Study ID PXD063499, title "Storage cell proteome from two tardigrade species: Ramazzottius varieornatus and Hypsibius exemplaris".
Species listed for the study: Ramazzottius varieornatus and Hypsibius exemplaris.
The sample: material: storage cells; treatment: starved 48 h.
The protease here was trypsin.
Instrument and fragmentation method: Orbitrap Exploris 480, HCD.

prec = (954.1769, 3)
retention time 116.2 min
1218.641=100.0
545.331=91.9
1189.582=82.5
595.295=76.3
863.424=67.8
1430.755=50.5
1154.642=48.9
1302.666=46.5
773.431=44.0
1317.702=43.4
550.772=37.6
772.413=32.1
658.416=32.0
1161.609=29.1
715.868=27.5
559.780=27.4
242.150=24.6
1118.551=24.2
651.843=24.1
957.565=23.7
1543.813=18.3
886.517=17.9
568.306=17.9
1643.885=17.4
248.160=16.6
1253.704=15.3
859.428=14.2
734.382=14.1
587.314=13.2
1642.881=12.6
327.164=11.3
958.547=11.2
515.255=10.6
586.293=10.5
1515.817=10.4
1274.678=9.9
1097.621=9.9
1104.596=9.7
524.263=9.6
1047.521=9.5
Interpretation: TSRIEFEPSAALQLVGGM[+15.9949]AIDLPSITK
Confidence: confident
PTMs: oxidation on M18 | Elemental formula: C126H210N32O41S | Calculated mass: 2859.5052 Da | Share of listed intensity explained: 98% | Bond coverage: 18 of 26 | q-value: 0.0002 | Source protein: Vitellogenin domain-containing protein (RvY_01091-1, A0A1D1UL60) | Organism: Ramazzottius varieornatus | Order not fixed by the main ion series: T1-E5, P8-S9, P23-I25, T26-K27
Matched peaks:
248.160: y2+
545.331: y5+
658.416: y6+
773.431: y7+
886.517: y8+
957.565: y9+
1104.596: y10+
1161.609: y11+
1218.641: y12+
1317.702: y13+
587.314: b5+
734.382: b6+
863.424: b7+
1047.521: b9+
524.263: b9++
1118.551: b10+
559.780: b10++
1189.582: b11+
595.295: b11++
1302.666: b12+
651.843: b12++
715.868: b13++
1543.813: b14+
772.413: b14++
1642.881: b15+
1097.621: y11-CH4SO+
1154.642: y12-CH4SO+
1253.704: y13-CH4SO+
515.255: b9-H2O++
550.772: b10-H2O++
586.293: b11-H2O++
1274.678: a12+
1515.817: a14+
1430.755: precursor++
242.150: internal LQ
327.164: internal PSAA
568.306: internal PSAALQ
1643.885: b15+ M+1